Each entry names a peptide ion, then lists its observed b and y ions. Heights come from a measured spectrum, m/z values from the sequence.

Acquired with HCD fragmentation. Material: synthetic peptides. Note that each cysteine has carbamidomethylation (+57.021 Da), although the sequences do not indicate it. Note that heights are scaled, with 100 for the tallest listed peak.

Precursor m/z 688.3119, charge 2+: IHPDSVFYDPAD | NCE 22
205.0819: 1 y2
251.1503: 6 b2
302.1347: 100 y3
417.1616: 24 y4
537.7482: 10 b9++
580.2249: 5 y5
586.2745: 35 b10++
621.7931: 16 b11++
649.3304: 10 b6
727.2933: 7 y6
796.3988: 13 b7
959.4622: 22 b8
1074.4891: 78 b9
1125.4735: 2 y10

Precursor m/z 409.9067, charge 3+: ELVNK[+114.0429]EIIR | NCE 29
175.1190: 46 y1
201.1472: 2 y3++
243.1339: 12 b2
288.2030: 70 y2
342.2024: 2 b3
386.7374: 24 y5++
401.2871: 97 y3
443.7589: 16 y6++
493.2931: 5 y7++
530.3297: 100 y4
772.4676: 18 y5
886.5105: 11 y6

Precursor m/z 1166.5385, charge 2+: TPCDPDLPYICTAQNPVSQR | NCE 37
175.1190: 15 y1
199.1077: 14 b2
303.1775: 5 y2
359.1384: 8 b3
390.2096: 15 y3
474.1653: 51 b4
586.3307: 41 y5
686.2450: 21 b6
700.3737: 19 y6
799.3291: 7 b7
828.4323: 11 y7
899.4694: 16 y8
1000.5170: 15 y9
1160.5477: 47 y10
1273.6317: 20 y11
1436.6951: 13 y12
1533.7478: 100 y13
1646.8319: 15 y14
1858.9116: 16 y16

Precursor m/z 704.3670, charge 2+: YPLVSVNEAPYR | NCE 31
175.1190: 4 y1
261.1234: 32 b2
374.2074: 26 b3
435.2350: 11 y3
473.2758: 12 b4
506.2722: 19 y4
560.3079: 2 b5
622.8353: 22 y11++
635.3148: 7 y5
749.3577: 25 y6
848.4261: 18 y7
935.4581: 100 y8
1034.5265: 56 y9
1147.6106: 38 y10
1244.6633: 7 y11

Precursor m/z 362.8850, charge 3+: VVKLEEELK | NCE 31
147.1128: 26 y1
199.1441: 3 b2
260.1969: 34 y2
389.2395: 7 y3
444.7555: 47 y7++
494.2897: 15 y8++
518.2820: 17 y4
647.3246: 29 y5
698.4083: 1 b6
760.4087: 100 y6
888.5037: 14 y7

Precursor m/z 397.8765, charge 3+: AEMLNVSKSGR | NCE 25
201.0870: 26 b2
232.1404: 1 y2
267.6534: 2 y5++
317.1876: 3 y6++
319.1725: 7 y3
332.1275: 1 b3
374.2090: 21 y7++
430.7511: 35 y8++
447.2674: 6 y4
496.2713: 100 y9++
534.2994: 28 y5
560.7926: 18 y10++
633.3679: 10 y6
747.4108: 19 y7
860.4948: 4 y8

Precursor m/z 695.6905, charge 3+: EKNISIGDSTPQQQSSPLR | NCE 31
175.1190: 12 y1
243.1396: 5 b4++
258.1448: 5 b2
372.1878: 8 b3
385.2558: 24 y3
408.2221: 3 y7++
472.2878: 19 y4
485.2718: 10 b4
520.7778: 100 y9++
559.3198: 58 y5
572.3038: 9 b5
685.3879: 7 b6
687.3784: 51 y6
815.4370: 64 y7
857.4363: 9 b8
943.4955: 18 y8
1040.5483: 70 y9
1045.5160: 15 b10
1141.5961: 3 y10

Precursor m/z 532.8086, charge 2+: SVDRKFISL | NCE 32
132.1019: 25 y1
187.1077: 24 b2
219.1339: 100 y2
302.1347: 5 b3
332.2180: 5 y3
367.2032: 30 b6++
382.2449: 8 y6++
423.7452: 52 b7++
439.7584: 10 y7++
467.2613: 27 b8++
489.2926: 5 y8++
586.3307: 33 b5
733.3992: 71 b6
763.4825: 8 y6
846.4832: 84 b7
878.5094: 35 y7
933.5153: 10 b8

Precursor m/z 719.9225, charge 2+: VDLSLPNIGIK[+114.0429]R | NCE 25
175.1190: 3 y1
215.1026: 3 b2
328.1867: 5 b3
415.2187: 12 b4
417.2568: 3 y2
456.2747: 10 y7++
512.8167: 6 y8++
528.3028: 12 b5
530.3409: 1 y3
556.3328: 2 y9++
587.3624: 9 y4
612.8748: 9 y10++
670.3882: 1 y11++
700.4464: 2 y5
814.4894: 2 y6
852.4825: 2 b8
911.5421: 100 y7
1024.6262: 6 y8
1111.6582: 7 y9
1264.7260: 2 b11

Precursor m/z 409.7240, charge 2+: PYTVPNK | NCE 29
147.1128: 7 y1
261.1234: 14 b2
261.1557: 7 y2
358.2085: 100 y3
362.1711: 13 b3
457.2769: 8 y4
461.2395: 4 b4
558.3246: 17 y5
721.3879: 20 y6

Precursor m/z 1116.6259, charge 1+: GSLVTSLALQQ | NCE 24
258.1448: 1 b3
275.1350: 6 y2
357.2133: 4 b4
388.2191: 4 y3
458.2609: 7 b5
459.2562: 5 y4
545.2930: 11 b6
572.3402: 10 y5
658.3770: 36 b7
659.3723: 10 y6
729.4141: 94 b8
760.4199: 10 y7
842.4982: 100 b9
970.5568: 63 b10
972.5724: 2 y9